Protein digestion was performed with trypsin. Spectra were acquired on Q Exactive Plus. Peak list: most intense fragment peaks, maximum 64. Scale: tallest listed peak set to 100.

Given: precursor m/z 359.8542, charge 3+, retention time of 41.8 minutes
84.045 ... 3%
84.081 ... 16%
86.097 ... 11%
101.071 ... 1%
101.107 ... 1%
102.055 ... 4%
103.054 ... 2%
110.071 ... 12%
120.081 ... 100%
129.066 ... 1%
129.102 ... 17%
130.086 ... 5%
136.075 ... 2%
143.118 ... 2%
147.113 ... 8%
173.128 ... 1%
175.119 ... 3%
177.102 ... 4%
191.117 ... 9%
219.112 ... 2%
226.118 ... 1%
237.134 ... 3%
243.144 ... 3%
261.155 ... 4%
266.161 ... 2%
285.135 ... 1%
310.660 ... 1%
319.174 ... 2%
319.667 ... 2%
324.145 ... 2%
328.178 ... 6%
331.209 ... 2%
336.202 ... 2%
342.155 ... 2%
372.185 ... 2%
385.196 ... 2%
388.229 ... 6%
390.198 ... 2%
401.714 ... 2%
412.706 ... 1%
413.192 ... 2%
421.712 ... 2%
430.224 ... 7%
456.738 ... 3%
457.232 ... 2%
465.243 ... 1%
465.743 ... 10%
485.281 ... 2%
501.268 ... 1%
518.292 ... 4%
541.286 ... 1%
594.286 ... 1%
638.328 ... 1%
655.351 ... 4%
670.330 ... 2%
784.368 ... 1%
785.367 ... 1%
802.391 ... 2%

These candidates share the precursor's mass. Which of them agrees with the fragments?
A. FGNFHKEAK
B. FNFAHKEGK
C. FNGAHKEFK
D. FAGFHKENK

Best fit: D

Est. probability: 99%
Ion assignments:
Imm-F 120.081
y1-H2O 129.102
Imm-K-NH3 84.081
Imm-H 110.071
y8++ 465.743
a2 191.117
y1 147.113
y7++ 430.224
y5++ 328.178
y1-NH3 130.086
y2 261.155
y5 655.351
y4 518.292
Imm-E 102.055
Imm-E-H2O 84.045
y2-H2O 243.144
y8-H2O++ 456.738
b2 219.112
int(HK) 266.161
y3 390.198
y8-NH3++ 457.232
y6++ 401.714
int(GFH) 342.155
y3-H2O 372.185
y7-NH3++ 421.712
int(AGFH) 413.192
y5-H2O++ 319.174
y5-NH3++ 319.667
y5-NH3 638.328
int(AG) 129.066
int(FH) 285.135
Imm-K 101.107
int(AG-CO) 101.071
y4-NH3 501.268